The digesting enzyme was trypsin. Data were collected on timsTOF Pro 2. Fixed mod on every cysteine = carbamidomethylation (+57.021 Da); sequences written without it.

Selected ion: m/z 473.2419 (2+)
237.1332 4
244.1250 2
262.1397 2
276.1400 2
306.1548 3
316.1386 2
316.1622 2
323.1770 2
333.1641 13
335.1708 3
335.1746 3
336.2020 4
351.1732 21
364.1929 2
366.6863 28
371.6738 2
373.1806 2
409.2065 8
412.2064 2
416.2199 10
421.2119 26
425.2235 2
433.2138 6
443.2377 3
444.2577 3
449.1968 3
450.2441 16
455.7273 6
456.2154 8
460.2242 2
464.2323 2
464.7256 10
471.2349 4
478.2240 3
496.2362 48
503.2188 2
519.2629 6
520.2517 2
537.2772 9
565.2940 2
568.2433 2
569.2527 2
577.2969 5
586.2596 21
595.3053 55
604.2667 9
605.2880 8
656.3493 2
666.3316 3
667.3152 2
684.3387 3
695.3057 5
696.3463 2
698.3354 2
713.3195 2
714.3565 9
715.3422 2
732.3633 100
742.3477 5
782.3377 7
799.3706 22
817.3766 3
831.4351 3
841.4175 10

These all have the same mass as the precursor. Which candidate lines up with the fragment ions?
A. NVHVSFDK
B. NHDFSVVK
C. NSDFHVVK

Choice A (NVHVSFDK).

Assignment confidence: 0.99
Assignments: 237.13 is int. VH | 244.13 is y2-H2O | 262.14 is y2 | 323.18 is a3 | 333.16 is b3-H2O | 336.20 is int. VHV | 351.17 is b3 | 366.69 is y6++ | 409.21 is y3 | 416.22 is y7++ | 433.21 is b4-NH3 | 450.24 is b4 | 464.23 is precursor-H2O++ | 464.73 is precursor-NH3++ | 471.23 is int. HVSF | 478.22 is y4-H2O | 496.24 is y4 | 519.26 is b5-H2O | 520.25 is b5-NH3 | 537.28 is b5 | 577.30 is y5-H2O | 595.31 is y5 | 656.35 is a6 | 666.33 is b6-H2O | 667.32 is b6-NH3 | 684.34 is b6 | 714.36 is y6-H2O | 715.34 is y6-NH3 | 732.36 is y6 | 782.34 is b7-NH3 | 799.37 is b7 | 831.44 is y7